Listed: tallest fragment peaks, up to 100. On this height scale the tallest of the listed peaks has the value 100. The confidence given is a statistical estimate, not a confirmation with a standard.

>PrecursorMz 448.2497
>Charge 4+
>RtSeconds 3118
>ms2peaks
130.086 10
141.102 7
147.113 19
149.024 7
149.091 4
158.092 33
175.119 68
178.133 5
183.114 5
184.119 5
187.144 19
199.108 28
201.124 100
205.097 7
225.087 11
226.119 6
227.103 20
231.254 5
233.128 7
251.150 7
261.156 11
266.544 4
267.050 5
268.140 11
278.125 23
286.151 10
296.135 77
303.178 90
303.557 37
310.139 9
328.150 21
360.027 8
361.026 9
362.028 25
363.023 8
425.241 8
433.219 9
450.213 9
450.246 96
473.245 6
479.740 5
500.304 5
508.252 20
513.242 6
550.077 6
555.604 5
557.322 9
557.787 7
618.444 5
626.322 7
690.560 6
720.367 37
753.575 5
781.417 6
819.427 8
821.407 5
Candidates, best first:
1) SAHPVLDTHGVIIFGAR, confident, 99%
PTMs: none
Elemental formula: C81H128N24O22
Precursor mass error: +3.5 ppm
Explained intensity: 51%
Cleavages seen: 8 of 16
Source protein: Collagen alpha-2(XI) chain (COL11A2, A0A9L0SVZ6)
Location: 178-194
Organism: Equus caballus
Observed mass: 1788.970 Da
Fragment assignments: y1 at 175.12 | y3 at 303.18 | y4 at 450.25 | b3 at 296.14 | b7 at 720.37 | b9++ at 479.74 | b10++ at 508.25 | b11++ at 557.79 | y1-NH3 at 158.09 | y3-NH3 at 286.15 | y4-NH3 at 433.22 | b3-H2O at 278.13 | a3 at 268.14 | int(FG) at 205.10 | int(PVLD) at 425.24

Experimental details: The sample derives from Equus caballus. Proteins were proteolysed with trypsin. Instrument | Q Exactive HF.